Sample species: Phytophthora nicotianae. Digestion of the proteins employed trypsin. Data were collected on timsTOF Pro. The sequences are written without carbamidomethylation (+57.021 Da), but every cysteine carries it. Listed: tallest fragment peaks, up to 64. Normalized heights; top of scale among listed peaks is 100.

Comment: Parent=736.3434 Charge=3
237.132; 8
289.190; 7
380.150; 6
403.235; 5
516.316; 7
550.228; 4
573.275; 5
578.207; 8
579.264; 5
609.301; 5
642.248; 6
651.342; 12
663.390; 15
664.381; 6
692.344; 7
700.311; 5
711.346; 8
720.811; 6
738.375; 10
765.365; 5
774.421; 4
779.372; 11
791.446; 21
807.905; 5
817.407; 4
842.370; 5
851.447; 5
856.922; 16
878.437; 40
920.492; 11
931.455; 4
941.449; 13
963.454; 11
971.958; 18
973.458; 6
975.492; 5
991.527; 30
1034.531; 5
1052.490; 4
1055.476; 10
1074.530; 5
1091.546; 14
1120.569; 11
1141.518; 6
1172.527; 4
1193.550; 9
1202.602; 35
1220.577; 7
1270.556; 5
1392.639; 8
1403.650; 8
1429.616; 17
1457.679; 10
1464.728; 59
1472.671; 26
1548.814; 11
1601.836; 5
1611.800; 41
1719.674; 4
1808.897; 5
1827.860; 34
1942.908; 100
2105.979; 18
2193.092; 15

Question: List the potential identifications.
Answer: TYDDTFYVTGLNHADTAFR
Confidence: 99%

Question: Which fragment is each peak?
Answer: 380.150 = b3, 578.207 = b5-18, 609.301 = y5, 651.342 = y12(2+), 817.407 = y7, 856.922 = y15(2+), 931.455 = y8, 963.454 = y17-17(2+), 971.958 = y17(2+), 1202.602 = y11, 1464.728 = y13, 1611.800 = y14, 1827.860 = y16, 1942.908 = y17, 2105.979 = y18

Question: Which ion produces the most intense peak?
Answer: mz=1942.908; ion=y17; description=the last 17 residues (DDTFYVTGLNHADTAFR), charge 1+

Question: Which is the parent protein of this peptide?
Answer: Uncharacterized protein (AM587_10013415, A0A0W8C1X1), residues 443 to 461; number of other genes with the same peptide: 3.

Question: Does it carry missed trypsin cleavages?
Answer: It has none.